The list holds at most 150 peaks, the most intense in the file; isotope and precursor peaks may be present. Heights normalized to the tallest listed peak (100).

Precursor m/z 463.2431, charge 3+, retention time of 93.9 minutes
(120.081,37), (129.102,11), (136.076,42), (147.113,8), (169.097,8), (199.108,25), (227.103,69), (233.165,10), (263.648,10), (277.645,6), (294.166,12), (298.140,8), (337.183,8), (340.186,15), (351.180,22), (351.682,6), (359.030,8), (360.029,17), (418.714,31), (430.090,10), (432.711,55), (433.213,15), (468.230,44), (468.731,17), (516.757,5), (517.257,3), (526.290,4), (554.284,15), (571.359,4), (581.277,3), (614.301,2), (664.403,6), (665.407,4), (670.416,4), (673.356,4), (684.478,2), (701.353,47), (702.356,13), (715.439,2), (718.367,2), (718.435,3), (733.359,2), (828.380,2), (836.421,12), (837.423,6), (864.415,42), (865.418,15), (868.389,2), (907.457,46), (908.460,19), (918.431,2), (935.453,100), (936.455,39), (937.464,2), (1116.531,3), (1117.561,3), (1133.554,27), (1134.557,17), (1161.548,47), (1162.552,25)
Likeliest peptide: KPLNAFM(ox)LYM(ox)K (confidence 45%); else something else (confidence 55%)
What each peak is:
  147.113 y1
  864.415 y6
  432.711 y6++
  935.453 y7
  468.230 y7++
  918.431 y7-NH3
  120.081 imm(F)
  136.076 imm(Y)
  433.213 y6++ isotope
  468.731 y7++ isotope
  865.418 y6 isotope
  936.455 y7 isotope
  937.464 y7 2nd isotope

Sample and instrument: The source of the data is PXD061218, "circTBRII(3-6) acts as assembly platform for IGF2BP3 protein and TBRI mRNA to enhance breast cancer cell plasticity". The analysed material came from Homo sapiens. Experimental condition: strain: MDA-MB-231; material: cell lysate; extract: RNA pull-down with biotinylated antisense probe, on-bead tryptic digest. Proteins were cut into peptides with trypsin. Fragment spectra were generated by HCD and measured on Orbitrap Exploris 480.